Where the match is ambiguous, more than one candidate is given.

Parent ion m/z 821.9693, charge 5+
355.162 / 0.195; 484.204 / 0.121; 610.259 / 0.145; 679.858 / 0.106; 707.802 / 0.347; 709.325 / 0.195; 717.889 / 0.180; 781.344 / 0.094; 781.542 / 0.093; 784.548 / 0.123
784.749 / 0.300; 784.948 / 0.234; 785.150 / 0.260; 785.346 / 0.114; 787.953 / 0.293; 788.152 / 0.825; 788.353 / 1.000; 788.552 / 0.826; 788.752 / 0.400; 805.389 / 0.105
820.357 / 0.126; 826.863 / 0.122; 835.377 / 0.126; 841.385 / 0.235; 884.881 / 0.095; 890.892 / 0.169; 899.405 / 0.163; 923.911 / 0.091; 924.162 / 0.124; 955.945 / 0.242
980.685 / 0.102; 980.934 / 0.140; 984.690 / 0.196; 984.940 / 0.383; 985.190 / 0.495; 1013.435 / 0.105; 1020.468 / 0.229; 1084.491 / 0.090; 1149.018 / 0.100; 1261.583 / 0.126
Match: GLPEQEC[+57.0215]EQQQKEPQEQELQQQHWEQHEEYQK
P(correct): 90%
Formula: C173H257N51O64S
Calculated mass: 4104.8144 Da
Error: -1.0 ppm
Share of listed intensity explained: 48%
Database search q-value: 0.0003
From protein: Involucrin (IVL, P07476)
Taxon: Homo sapiens
Precursor neutral mass: 4104.810 Da
Explained peaks:
- y30^5, 787.95
- y30^5 M+1, 788.15
- y30^5 M+2, 788.35
- y30^5 M+3, 788.55
- y12-NH3++, 826.86
- y12++, 835.38
- b14++, 841.39
- y13-NH3++, 890.89
- y13++, 899.41
- y14++, 955.95
- y15++, 1020.47
- y16++, 1084.49
- y17++, 1149.02
- y19++, 1261.58

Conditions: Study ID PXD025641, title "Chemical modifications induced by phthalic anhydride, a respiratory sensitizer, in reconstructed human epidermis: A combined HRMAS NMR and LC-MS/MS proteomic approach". Origin (species): Homo sapiens. The study examines how the respiratory sensitizer phthalic anhydride chemically modifies proteins in a reconstructed human epidermis model. Epidermis samples topically exposed to 13C-labelled phthalic anhydride were analysed by shotgun proteomics to find haptenated residues, alongside a control sample. Experimental condition: material: reconstructed human epidermis. Protein cleavage by trypsin. Measured on Q Exactive HF.